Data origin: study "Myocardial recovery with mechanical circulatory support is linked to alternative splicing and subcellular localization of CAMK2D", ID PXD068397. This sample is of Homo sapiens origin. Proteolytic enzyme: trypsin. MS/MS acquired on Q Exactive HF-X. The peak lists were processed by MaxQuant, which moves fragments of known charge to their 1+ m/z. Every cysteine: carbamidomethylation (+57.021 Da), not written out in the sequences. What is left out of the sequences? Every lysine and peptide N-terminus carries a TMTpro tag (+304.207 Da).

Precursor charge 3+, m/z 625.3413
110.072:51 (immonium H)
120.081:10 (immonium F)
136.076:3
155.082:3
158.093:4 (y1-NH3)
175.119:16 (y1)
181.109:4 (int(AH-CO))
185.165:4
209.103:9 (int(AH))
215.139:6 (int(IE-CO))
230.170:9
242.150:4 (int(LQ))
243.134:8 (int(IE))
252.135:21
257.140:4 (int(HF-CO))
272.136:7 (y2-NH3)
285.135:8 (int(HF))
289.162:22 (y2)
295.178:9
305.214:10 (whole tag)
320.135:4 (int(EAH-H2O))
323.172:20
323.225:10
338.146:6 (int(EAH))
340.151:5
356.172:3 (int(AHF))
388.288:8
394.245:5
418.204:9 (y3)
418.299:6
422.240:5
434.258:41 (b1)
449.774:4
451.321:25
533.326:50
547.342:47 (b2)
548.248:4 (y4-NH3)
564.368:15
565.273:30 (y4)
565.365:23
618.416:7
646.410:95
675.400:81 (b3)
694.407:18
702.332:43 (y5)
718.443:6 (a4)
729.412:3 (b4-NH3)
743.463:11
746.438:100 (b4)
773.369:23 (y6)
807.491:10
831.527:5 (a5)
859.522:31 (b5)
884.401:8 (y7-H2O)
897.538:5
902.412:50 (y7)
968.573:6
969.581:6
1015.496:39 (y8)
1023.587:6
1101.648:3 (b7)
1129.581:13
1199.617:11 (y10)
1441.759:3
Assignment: ELQALIEAHFENR
Certainty: confident, 99%
PTMs: only the fixed ones | Molecular formula: C77[13C]7H133N21[15N]2O25 | Bond coverage: 12 of 12 | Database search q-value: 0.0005 | Source protein: Troponin T, cardiac muscle (TNNT2, P45379) | Position in protein: 111-123 | Organism: Homo sapiens | Precursor neutral mass: 1873.002 Da | Specificity: one end was not made by the enzyme | Stretches of unproven order: none